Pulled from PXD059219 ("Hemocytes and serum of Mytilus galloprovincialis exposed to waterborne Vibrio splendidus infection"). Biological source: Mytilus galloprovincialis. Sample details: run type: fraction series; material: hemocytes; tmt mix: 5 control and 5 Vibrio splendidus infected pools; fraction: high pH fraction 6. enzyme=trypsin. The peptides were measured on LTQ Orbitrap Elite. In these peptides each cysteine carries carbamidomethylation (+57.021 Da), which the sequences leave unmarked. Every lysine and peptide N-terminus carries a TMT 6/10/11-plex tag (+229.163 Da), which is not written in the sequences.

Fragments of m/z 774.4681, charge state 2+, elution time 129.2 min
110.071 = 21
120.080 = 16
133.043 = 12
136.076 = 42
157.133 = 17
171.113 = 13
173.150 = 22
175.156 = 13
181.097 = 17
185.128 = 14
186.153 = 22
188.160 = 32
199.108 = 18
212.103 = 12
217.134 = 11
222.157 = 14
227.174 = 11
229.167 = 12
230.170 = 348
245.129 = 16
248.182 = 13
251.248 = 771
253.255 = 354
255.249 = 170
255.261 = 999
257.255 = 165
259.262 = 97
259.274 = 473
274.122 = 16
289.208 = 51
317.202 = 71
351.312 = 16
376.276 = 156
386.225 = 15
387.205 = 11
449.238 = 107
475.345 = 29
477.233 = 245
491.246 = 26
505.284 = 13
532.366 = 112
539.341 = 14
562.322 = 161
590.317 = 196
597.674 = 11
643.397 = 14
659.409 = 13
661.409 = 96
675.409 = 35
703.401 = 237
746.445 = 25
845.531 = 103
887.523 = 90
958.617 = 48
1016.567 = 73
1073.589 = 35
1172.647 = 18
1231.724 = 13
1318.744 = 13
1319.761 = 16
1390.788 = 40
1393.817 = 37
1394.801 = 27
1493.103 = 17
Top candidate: SCILALEGVK
Match probability: 99%
Modifications: only the fixed ones
Chemical formula: C63[13C]8H124N14[15N]2O19S
Calculated monoisotopic mass: 1546.9158 Da
Intensity explained: 38%
From protein: PFL domain-containing protein (MGAL_10B084225, A0A8B6H7L8)
Location: 143-152
Residues the ladder does not order: A5-L6
Assignments: 376.276 [y_1]; 475.345 [y_2]; 532.366 [y_3]; 661.409 [y_4]; 845.531 [y_6]; 958.617 [y_7]; 1231.724 [y_9]; 317.202 [b_1]; 477.233 [b_2]; 590.317 [b_3]; 703.401 [b_4]; 887.523 [b_6]; 1016.567 [b_7]; 1073.589 [b_8]; 1172.647 [b_9]; 643.397 [y_4-H2O]; 289.208 [a_1]; 449.238 [a_2]; 562.322 [a_3]; 675.409 [a_4]; 387.205 [internal CIL]; 133.043 [Imm-C(cam)]; 230.170 [intact tag]